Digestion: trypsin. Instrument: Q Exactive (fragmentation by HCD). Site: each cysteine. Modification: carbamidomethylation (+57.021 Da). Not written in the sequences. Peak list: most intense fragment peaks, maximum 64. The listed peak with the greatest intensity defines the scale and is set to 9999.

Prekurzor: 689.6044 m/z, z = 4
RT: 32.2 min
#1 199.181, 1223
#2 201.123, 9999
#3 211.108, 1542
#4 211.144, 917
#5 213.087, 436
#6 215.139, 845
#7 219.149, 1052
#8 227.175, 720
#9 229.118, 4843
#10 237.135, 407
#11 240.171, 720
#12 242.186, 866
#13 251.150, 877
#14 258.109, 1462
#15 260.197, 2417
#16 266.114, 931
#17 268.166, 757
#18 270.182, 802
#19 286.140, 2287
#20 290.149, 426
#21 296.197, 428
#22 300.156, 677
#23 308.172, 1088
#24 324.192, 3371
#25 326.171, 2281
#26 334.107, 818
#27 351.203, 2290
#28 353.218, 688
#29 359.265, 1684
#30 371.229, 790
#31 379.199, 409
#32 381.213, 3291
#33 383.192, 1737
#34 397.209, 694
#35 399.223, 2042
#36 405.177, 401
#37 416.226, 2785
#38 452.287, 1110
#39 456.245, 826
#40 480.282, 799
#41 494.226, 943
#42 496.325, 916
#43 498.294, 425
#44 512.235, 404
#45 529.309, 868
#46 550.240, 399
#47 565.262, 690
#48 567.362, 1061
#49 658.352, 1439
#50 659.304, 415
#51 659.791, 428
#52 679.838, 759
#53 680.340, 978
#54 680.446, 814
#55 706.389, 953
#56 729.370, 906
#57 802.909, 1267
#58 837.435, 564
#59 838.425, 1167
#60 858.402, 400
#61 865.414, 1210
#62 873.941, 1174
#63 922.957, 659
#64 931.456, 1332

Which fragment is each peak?
260.197: y2; 359.265: y3; 496.325: y4; 567.362: y5; 680.446: y6; 679.838: y11²⁺; 729.370: y12²⁺; 802.909: y13²⁺; 838.425: y14²⁺; 873.941: y15²⁺; 931.456: y16²⁺; 229.118: b2; 399.223: b4; 498.294: b5; 242.186: y2-H2O; 211.108: b2-H2O; 324.192: b3-H2O; 381.213: b4-H2O; 480.282: b5-H2O; 201.123: a2; 371.229: a4; 211.144: int. PI; 237.135: int. HV; 251.150: int. HI; 258.109: int. DAA; 268.166: int. GPI; 270.182: int. VLG; 286.140: int. GVE; 290.149: int. AAF; 300.156: int. IDA; 308.172: int. AHV; 326.171: int. PID; 383.192: int. VEGP; 397.209: int. EGPI; 405.177: int. DAAF; 680.340: y11²⁺+i

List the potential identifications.
EVLGVEGPIDAAFVCQ[Deamidated]DHHIAHVIK
Probability: 95%
Lower-ranked matches: none

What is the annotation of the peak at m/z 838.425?
m/z 838.425 is assigned as y14²⁺, that is, the last 14 residues (AFVCQDHHIAHVIK), charge 2+.

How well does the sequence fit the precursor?
Since the calculated m/z is 689.6023, the error works out to +3.1 ppm.